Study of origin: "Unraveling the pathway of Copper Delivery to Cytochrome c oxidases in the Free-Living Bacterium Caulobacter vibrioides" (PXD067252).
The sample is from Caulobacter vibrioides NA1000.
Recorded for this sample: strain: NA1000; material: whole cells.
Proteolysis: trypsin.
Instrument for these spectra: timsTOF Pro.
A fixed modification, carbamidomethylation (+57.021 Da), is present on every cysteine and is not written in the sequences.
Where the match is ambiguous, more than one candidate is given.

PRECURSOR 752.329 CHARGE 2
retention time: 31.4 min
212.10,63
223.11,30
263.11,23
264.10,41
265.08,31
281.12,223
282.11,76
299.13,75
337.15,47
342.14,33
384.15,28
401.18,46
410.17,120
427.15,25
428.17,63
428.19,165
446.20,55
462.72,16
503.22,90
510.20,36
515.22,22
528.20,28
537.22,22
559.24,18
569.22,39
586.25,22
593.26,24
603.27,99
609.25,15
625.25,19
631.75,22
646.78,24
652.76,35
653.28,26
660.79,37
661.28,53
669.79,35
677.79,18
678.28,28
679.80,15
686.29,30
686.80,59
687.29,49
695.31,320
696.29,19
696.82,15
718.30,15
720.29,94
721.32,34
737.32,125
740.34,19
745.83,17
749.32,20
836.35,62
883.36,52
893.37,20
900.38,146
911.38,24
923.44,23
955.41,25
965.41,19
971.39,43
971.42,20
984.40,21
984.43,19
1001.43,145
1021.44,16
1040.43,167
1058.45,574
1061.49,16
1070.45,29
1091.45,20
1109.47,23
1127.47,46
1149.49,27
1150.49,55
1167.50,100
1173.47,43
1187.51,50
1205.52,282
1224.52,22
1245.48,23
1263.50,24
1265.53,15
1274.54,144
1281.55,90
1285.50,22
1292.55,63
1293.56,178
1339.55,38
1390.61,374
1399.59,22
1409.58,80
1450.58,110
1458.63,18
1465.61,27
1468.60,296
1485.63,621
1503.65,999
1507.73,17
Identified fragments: 212.10 b2; 223.11 y2; 281.12 b3-H2O; 282.11 b3-NH3; 299.13 b3; 337.15 y3; 401.18 internal-RDE; 428.19 b4-H2O; 446.20 b4; 503.22 b5; 515.22 internal-RDEN; 586.25 b6-H2O; 603.27 y10^2; 646.78 y11^2; 660.79 b12-H2O^2; 661.28 b12-NH3^2; 669.79 b12^2; 686.29 y12-H2O^2; 695.31 y12^2; 720.29 y6-NH3; 737.32 y6; 749.32 b7-H2O; 883.36 y7-NH3; 900.38 y7; 923.44 b8; 984.40 y8-NH3; 1001.43 y8; 1021.44 b9-NH3; 1040.43 y9-H2O; 1058.45 y9; 1149.49 b10-H2O; 1150.49 b10-NH3; 1167.50 b10; 1187.51 y10-H2O; 1205.52 y10; 1274.54 y11-H2O; 1281.55 b11; 1292.55 y11; 1503.65 precursor
Rank 1: NPSFGTYRDENGF (99%)
PTMs: none
Elemental formula: C66H90N18O23
Monoisotopic mass: 1502.6426 Da
Share of listed intensity explained: 59%
Bond coverage: 11 of 12
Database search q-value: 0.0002
Order taken from the database: D9-E10